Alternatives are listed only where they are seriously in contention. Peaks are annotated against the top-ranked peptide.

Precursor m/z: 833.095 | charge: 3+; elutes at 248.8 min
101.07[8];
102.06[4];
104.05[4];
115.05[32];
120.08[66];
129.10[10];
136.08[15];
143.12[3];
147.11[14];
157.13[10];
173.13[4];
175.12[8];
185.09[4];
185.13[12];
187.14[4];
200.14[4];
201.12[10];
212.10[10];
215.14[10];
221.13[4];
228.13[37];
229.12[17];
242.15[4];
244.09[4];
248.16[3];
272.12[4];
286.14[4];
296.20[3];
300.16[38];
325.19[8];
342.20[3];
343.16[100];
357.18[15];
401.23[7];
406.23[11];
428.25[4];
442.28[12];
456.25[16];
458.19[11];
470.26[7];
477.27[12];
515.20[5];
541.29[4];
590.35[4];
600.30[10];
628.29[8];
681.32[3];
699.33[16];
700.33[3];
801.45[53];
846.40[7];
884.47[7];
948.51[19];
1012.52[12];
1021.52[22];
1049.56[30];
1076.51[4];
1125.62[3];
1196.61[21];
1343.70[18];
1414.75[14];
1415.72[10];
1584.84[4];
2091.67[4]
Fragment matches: 147.11 = y1, 248.16 = y2, 406.23 = y4, 477.27 = y5, 590.35 = y6, 801.45 = y8, 401.23 = y8^2+, 948.51 = y9, 1049.56 = y10, 1343.70 = y12, 1584.84 = y15, 1021.52 = y20^2+, 115.05 = b1, 228.13 = b2, 343.16 = b3, 456.25 = b4, 129.10 = y1-H2O, 1012.52 = y20-H2O^2+, 200.14 = a2, 428.25 = a4, 157.13 = LA-CO internal, 185.09 = PS internal, 185.13 = LA internal, 201.12 = LD-CO internal, 212.10 = PN internal, 229.12 = LD internal, 242.15 = GLA internal, 244.09 = GEG internal, 272.12 = PSS internal, 300.16 = EGL internal, 325.19 = PNI internal, 342.20 = LDL internal, 357.18 = GEGL internal, 458.19 = PSSGE internal, 102.06 = Imm-E, 120.08 = Imm-F
Proposed sequence: [+43.0058]-ALDLPSSGEGLAFFTFPNIASATK
Probability correct: 0.99
Modifications: carbamylation on the N-terminus | Molecular formula: C114H173N27O36 | Monoisotopic mass: 2496.2537 Da | Share of listed intensity explained: 76% | Cleavages seen: 14 of 23 | Protein's organism: Homo sapiens | Neutral mass: 2496.263 Da

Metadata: Taxon: Homo sapiens. Experimental condition: material: cell line; strain: TOV112DR. The proteins were cleaved with trypsin. Spectra were acquired by HCD fragmentation.